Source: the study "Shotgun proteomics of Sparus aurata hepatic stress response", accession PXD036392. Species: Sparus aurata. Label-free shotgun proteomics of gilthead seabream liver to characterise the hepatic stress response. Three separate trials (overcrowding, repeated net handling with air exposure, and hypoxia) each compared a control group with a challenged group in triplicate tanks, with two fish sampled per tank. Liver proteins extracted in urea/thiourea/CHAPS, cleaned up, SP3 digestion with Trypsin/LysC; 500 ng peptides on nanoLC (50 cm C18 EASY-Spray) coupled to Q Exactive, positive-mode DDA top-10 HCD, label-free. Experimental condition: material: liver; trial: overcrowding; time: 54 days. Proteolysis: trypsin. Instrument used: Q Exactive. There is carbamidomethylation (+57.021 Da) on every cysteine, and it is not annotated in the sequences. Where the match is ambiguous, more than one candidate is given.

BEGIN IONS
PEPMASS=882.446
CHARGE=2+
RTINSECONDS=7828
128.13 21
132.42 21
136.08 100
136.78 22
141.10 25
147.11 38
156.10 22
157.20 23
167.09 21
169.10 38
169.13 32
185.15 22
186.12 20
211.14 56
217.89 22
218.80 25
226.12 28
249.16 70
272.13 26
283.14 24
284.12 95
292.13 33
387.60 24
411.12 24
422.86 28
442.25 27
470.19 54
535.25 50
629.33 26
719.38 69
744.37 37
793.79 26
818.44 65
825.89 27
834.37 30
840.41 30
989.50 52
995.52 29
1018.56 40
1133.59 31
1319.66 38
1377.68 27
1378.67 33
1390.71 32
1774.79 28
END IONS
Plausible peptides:
  LYPADADTVVAIMAEGK - very high
Intensity explained: 48% | Bonds covered: 10 of 16 | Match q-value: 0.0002 | Protein: Malignant T-cell-amplified sequence (MCTS2, A0A671WDS0) | Position in protein: 123-139 | Protein's organism: Sparus aurata | Neutral mass: 1762.877 Da
Fragment ions: immonium Y = 136.08; y1 = 147.11; y2-H2O = 186.12; a2 = 249.16; internal PAD = 284.12; internal PADAD = 470.19; y5 = 535.25; y7 = 719.38; y15++ = 744.37; y8 = 818.44; y16++ = 825.89; y10 = 1018.56; y11 = 1133.59; y13 = 1319.66; y14 = 1390.71